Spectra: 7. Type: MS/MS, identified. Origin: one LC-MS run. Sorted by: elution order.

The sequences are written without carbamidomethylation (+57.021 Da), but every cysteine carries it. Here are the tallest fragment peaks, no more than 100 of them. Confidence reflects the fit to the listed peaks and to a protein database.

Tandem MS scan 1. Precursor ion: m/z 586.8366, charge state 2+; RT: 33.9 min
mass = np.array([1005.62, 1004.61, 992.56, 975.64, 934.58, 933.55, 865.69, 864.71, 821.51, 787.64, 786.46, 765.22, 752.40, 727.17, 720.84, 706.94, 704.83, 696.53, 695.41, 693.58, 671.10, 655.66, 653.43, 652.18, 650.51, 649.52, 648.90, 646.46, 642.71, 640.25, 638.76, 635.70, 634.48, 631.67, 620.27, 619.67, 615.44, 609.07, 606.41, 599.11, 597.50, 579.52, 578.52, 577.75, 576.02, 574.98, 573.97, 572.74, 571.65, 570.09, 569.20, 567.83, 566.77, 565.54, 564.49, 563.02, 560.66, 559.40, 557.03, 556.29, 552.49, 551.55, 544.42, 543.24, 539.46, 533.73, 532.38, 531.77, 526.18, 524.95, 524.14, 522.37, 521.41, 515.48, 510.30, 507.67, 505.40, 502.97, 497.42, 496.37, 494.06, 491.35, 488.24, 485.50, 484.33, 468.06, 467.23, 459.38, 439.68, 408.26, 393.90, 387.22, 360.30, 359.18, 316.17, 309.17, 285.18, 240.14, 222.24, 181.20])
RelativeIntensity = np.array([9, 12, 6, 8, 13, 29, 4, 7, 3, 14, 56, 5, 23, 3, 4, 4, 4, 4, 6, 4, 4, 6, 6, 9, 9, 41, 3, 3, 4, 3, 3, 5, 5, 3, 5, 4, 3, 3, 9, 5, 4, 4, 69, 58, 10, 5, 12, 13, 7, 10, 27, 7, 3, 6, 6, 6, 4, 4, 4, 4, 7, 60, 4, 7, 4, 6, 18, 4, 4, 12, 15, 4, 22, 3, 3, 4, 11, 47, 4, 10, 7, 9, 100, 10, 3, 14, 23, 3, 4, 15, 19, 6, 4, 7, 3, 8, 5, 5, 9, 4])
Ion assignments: {"y1": 181.20, "y2": 309.17, "y3": 408.26, "y4": 521.41, "y5": 649.52, "y6": 786.46, "y6^2": 393.90, "y7": 933.55, "y7^2": 467.23, "y8": 1004.61, "y8^2": 502.97, "y9^2": 551.55, "b3": 240.14, "b4": 387.22, "b5": 524.14, "b9": 992.56, "b3-18": 222.24, "a4": 359.18, "p-18^2": 577.75, "y4 M+1": 522.37, "y5 M+1": 650.51, "y6 M+1": 787.64, "y7 M+1": 934.58, "y8 M+1": 1005.62}
Likeliest peptide: APAFHQLVQR(+6)
Match probability: 0.99
Other possibilities: none found
Formula: C47[13C]6H83N17O13
Protein match: Zinc finger SWIM domain-containing protein 8 (Zswim8, Q3UHH1)
Species: Mus musculus

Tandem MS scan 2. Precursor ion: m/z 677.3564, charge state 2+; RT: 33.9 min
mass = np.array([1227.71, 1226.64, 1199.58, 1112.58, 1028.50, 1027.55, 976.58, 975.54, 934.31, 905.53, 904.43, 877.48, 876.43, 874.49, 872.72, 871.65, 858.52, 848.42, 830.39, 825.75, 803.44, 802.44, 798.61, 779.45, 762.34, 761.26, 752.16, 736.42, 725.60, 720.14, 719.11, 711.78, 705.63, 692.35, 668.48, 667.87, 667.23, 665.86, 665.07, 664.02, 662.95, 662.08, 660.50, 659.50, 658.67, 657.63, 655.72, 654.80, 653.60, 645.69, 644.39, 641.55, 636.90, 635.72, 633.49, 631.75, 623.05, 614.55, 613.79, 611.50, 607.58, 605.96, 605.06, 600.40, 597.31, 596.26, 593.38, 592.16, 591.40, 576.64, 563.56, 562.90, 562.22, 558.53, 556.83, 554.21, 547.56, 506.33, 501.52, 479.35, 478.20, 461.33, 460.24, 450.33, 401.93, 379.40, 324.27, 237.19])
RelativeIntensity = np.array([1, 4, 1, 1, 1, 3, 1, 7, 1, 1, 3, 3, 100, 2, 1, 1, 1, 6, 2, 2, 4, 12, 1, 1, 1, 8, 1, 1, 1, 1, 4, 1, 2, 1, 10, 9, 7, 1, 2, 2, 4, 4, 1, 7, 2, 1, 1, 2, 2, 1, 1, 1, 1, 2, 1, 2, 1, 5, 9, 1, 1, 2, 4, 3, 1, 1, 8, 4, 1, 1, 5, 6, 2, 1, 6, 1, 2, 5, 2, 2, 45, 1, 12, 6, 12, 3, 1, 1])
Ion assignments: {"y4": 506.33, "y5": 593.38, "y8": 876.43, "y9": 975.54, "y10^2": 556.83, "y11^2": 600.40, "b5": 478.20, "b9": 848.42, "b5-18": 460.24, "a5": 450.33, "p-18^2": 668.48, "b5-18 M+1": 461.33, "b5 M+1": 479.35, "y8 M+1": 877.48, "y9 M+1": 976.58}
Likeliest peptide: GPSHVPSVSPPMR(+6)
Match probability: 0.99
Other possibilities: none found
Formula: C52[13C]6H94N18O17S
Protein match: Basement membrane-specific heparan sulfate proteoglycan core protein (Hspg2, E9PZ16)
Species: Mus musculus

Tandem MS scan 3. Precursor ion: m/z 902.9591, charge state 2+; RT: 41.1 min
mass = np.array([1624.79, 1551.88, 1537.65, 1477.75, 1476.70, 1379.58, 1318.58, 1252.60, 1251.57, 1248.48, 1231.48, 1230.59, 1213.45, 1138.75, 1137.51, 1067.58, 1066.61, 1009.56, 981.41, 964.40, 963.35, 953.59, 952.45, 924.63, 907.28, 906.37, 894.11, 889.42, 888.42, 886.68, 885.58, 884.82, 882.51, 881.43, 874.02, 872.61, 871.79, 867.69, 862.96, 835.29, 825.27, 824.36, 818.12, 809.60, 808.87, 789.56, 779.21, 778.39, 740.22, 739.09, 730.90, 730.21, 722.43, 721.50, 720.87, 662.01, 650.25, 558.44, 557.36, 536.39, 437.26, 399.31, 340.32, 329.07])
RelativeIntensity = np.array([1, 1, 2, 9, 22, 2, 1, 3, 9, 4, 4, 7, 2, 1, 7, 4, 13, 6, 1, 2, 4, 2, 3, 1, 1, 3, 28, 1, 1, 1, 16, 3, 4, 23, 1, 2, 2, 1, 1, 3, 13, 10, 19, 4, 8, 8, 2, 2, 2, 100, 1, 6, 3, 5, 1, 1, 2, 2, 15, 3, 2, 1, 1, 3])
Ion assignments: {"y5": 557.36, "y8": 824.36, "y9": 881.43, "y10": 952.45, "y11": 1009.56, "y12": 1066.61, "y13": 1137.51, "y14": 1251.57, "y17": 1476.70, "y18^2": 789.56, "y19^2": 818.12, "b4": 329.07, "b16": 1248.48, "y19-18^2": 808.87, "b7-18": 536.39, "b9-18": 721.50, "b10-18": 778.39, "b11-18": 835.29, "b12-18": 906.37, "b13-18": 963.35, "b16-18": 1230.59, "a11": 825.27, "y17^2 or b9": 739.09, "p-18^2": 894.11, "y5 M+1": 558.44, "y9 M+1": 882.51, "y10 M+1": 953.59, "y12 M+1": 1067.58, "y14 M+1": 1252.60, "y17 M+1": 1477.75}
Likeliest peptide: AVGTPGANAGGAGPGISAMSR(+6)
Match probability: 0.99
Other possibilities: none found
Formula: C67[13C]6H123N25O26S
Protein match: Protein PRRC2A (Prrc2a, Q7TSC1)
Species: Mus musculus

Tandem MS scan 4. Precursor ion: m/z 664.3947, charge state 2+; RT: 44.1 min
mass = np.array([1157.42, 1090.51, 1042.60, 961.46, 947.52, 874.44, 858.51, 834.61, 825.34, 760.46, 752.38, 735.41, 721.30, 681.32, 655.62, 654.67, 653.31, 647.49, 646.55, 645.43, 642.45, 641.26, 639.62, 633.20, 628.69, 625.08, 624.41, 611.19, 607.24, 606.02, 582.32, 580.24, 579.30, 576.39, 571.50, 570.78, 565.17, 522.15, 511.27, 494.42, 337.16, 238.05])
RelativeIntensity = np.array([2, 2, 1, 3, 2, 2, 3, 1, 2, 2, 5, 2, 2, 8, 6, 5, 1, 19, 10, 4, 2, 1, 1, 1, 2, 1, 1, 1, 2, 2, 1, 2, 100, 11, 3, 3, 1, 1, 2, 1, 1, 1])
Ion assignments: {"y3": 337.16, "y6": 576.39, "y7": 647.49, "y8": 760.46, "y9": 874.44, "y10": 961.46, "y12^2": 579.30, "b7": 681.32, "b8": 752.38, "b12": 1090.51}
Likeliest peptide: AVPVSNIAPAAVGR(+6)
Match probability: 0.99
Other possibilities: none found
Formula: C52[13C]6H100N18O17
Protein match: Pyridoxal-dependent decarboxylase domain-containing protein 1 (Pdxdc1, Q99K01)
Species: Mus musculus

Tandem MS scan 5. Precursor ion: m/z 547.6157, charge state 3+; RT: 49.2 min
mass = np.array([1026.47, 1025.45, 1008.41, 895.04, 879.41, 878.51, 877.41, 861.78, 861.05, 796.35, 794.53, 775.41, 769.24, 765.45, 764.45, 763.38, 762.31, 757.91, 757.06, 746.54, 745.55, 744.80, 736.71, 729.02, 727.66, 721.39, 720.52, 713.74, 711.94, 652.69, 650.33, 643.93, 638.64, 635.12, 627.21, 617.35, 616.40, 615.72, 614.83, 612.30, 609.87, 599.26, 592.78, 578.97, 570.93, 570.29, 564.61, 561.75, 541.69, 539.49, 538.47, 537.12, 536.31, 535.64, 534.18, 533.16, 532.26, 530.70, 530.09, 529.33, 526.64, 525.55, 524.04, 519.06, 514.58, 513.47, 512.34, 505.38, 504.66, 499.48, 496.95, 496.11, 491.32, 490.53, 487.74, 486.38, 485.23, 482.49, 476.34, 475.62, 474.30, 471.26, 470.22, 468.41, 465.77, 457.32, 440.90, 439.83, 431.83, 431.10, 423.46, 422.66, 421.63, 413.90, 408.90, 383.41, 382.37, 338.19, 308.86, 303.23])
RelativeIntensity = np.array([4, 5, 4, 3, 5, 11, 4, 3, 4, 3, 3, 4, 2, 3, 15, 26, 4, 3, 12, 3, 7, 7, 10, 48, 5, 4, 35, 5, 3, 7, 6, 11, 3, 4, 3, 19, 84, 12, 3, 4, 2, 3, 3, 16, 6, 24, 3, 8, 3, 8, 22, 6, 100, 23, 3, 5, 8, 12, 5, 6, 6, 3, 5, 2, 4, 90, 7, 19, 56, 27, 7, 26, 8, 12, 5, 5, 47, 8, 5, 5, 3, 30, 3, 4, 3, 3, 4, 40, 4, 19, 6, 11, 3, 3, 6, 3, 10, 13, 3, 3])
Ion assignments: {"y3": 338.19, "y4": 485.23, "y5": 616.40, "y6": 763.38, "y6^2": 382.37, "y7": 877.41, "y8^2": 496.11, "y12^2": 729.02, "b5": 536.31, "b6": 650.33, "b8": 878.51, "b8^2": 439.83, "b9": 1025.45, "b9^2": 513.47, "b10^2": 578.97, "y4 M+1": 486.38, "b5 M+1": 537.12, "y5 M+1": 617.35, "b8 M+1": 879.41, "b9 M+1": 1026.47}
Likeliest peptide: AITHLNNNFMFGQK(+6)
Match probability: 0.99
Other possibilities: none found
Formula: C67[13C]6H111N21O20S
Protein match: Heterogeneous nuclear ribonucleoprotein L (Hnrnpl, Q8R081)
Species: Mus musculus

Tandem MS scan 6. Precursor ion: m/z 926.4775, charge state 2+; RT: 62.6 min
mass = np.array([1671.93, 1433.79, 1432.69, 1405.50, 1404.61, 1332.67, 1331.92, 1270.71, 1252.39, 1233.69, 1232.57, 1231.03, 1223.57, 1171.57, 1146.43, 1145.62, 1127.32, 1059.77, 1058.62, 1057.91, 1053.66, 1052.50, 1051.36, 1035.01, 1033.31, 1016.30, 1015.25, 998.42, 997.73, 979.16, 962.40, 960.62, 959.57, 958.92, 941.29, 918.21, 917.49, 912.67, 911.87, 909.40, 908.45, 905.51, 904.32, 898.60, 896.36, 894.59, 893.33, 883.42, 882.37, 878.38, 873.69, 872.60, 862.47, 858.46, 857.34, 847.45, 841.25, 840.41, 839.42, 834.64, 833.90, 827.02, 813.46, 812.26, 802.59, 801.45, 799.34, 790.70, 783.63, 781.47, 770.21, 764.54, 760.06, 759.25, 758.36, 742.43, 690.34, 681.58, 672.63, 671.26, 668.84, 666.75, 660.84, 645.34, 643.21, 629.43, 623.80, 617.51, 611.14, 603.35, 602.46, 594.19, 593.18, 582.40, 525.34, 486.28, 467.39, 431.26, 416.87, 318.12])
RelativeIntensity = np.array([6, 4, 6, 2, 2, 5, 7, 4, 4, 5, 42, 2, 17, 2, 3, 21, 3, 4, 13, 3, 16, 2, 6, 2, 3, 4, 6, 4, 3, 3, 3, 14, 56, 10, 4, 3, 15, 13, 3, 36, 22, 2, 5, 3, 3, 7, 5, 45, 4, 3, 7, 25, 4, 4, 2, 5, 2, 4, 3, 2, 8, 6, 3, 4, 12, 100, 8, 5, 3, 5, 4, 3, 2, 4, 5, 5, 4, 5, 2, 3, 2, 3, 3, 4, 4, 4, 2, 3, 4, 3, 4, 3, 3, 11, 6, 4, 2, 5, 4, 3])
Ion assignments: {"y2": 318.12, "y3": 431.26, "y4": 617.51, "y6": 801.45, "y7": 872.60, "y8": 959.57, "y9": 1058.62, "y10": 1145.62, "y11": 1232.57, "y13": 1432.69, "b9": 893.33, "b16": 1671.93, "b6-18": 602.46, "b7-17": 690.34, "b10-18": 962.40, "b14-17": 1404.61, "p-18^2": 917.49, "y6 M+1": 802.59, "y7 M+1": 873.69, "y8 M+1": 960.62, "y9 M+1": 1059.77, "y10 M+1": 1146.43, "y11 M+1": 1233.69, "b14-17 M+1": 1405.50, "y13 M+1": 1433.79}
Likeliest peptide: ANSFTVSSVSAPSWLHR(+6)
Match probability: 0.99
Other possibilities: none found
Formula: C76[13C]6H124N24O25
Protein match: Vigilin (Hdlbp, Q8VDJ3)
Species: Mus musculus

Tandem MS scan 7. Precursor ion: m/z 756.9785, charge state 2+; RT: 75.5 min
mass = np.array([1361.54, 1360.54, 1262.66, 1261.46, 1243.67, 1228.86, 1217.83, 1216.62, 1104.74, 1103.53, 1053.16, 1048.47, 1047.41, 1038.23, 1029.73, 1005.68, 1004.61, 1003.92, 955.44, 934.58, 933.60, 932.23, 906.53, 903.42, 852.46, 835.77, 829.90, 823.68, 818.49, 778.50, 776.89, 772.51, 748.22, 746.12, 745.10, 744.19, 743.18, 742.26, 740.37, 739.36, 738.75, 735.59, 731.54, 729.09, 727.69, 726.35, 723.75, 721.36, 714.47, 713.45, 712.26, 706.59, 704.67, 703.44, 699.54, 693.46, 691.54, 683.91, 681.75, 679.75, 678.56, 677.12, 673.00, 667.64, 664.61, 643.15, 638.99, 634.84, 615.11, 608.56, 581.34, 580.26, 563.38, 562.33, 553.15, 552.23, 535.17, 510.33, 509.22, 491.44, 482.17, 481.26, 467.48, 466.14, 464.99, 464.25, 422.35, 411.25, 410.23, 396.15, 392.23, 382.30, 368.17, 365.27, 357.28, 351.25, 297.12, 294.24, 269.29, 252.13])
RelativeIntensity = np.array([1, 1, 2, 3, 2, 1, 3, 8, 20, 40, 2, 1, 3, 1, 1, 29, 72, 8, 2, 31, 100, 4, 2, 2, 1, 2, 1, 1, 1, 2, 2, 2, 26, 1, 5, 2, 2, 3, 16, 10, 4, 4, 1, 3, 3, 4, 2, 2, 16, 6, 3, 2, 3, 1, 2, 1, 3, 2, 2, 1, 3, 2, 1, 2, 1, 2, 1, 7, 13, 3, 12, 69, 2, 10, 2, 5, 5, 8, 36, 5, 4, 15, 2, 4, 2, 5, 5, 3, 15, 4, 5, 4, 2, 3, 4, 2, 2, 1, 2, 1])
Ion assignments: {"y3": 365.27, "y4": 466.14, "y6": 678.56, "y9": 933.60, "y10": 1004.61, "y11": 1103.53, "y12": 1216.62, "b4": 297.12, "b5": 410.23, "b6": 509.22, "b7": 580.26, "b12": 1047.41, "b5-18": 392.23, "a5": 382.30, "a6": 481.26, "b7-18 or y5-17": 562.33, "b5 M+1": 411.25, "b6 M+1": 510.33, "b7 M+1": 581.34, "y6 M+1": 679.75, "y9 M+1": 934.58, "y10 M+1": 1005.68, "b12 M+1": 1048.47}
Likeliest peptide: GPAALVAPASVITIVK(+6)
Match probability: 0.99
Other possibilities: none found
Formula: C64[13C]6H123N17O19
Protein match: Transcription factor MafF (Maff, O54791)
Species: Mus musculus

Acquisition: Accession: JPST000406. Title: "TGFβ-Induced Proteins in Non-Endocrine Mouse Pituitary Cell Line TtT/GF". This one is from Mus musculus. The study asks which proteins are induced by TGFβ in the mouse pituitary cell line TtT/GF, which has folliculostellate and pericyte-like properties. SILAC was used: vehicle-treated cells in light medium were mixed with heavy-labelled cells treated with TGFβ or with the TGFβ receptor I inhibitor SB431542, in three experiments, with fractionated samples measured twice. The sample: strain: TtT/GF; material: cultured cells; silac mix: vehicle (light) and TGFβ (heavy); fraction: fraction 24. The proteins underwent trypsin digestion. MS instrument: LTQ Orbitrap. Low-resolution MS/MS; allow 0.5 m/z on fragment masses.